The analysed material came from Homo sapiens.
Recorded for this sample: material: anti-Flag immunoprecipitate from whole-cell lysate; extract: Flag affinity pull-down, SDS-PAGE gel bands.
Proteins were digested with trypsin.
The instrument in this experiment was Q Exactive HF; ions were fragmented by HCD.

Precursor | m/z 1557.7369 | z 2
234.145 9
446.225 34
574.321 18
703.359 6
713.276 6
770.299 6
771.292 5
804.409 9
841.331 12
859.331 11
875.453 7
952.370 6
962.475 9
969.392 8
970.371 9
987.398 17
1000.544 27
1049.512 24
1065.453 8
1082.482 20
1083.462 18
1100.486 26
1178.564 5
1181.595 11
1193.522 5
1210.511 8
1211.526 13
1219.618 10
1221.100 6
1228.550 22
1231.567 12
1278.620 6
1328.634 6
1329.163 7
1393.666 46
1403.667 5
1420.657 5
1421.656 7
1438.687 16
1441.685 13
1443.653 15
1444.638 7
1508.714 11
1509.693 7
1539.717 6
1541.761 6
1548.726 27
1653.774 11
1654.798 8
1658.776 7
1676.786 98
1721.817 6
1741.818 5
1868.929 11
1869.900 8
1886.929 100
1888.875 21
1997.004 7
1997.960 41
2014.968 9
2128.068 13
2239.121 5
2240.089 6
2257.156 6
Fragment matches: 234.145 (y2 +SK), 446.225 (y4 +PD), 574.321 (y5 +K), 703.359 (y6 +E), 804.409 (y7 +T), 875.453 (y8 +A), 962.475 (y9 +S), 1049.512 (y10 +S), 1219.618 (y12 +GI), 1393.666 (y13 +C[Propionamide]), 1508.714 (y14 +D), 1676.786 (y16 +PA), 1886.929 (y18 +PL), 2014.968 (y19 +Q), 2128.068 (y20 +I), 1221.100 (y24^2), 1328.634 (y26^2 +TN), 859.331 (b9), 987.398 (b10 +Q), 1100.486 (b11 +I), 1228.550 (b12 +Q), 1438.687 (b14 +PL), 1721.817 (b17 +PAD), 1658.776 (y16-H2O), 1868.929 (y18-H2O), 1869.900 (y18-NH3), 1997.004 (y19-H2O), 1997.960 (y19-NH3), 2239.121 (y21-NH3), 713.276 (b7-H2O), 770.299 (b8-H2O), 771.292 (b8-NH3), 841.331 (b9-H2O), 969.392 (b10-H2O), 970.371 (b10-NH3), 1082.482 (b11-H2O), 1083.462 (b11-NH3), 1210.511 (b12-H2O), 1211.526 (b12-NH3), 1420.657 (b14-H2O), 1421.656 (b14-NH3), 1548.726 (precursor-H2O^2)
Best candidate: EAEETNGGAQIQPLPADC[Propionamide]GISSATEKPDSK
Match probability: 0.99
Could also be: none in contention
Modified residues: propionamide on C18
Elemental formula: C128H208N36O52S
Cleavages seen: 18 of 29
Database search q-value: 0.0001
Protein's organism: Homo sapiens
Order taken from the database: E1-E4, T5-N6, G7-A9, P13-L14, P15-A16, G19-I20, P27-D28, S29-K30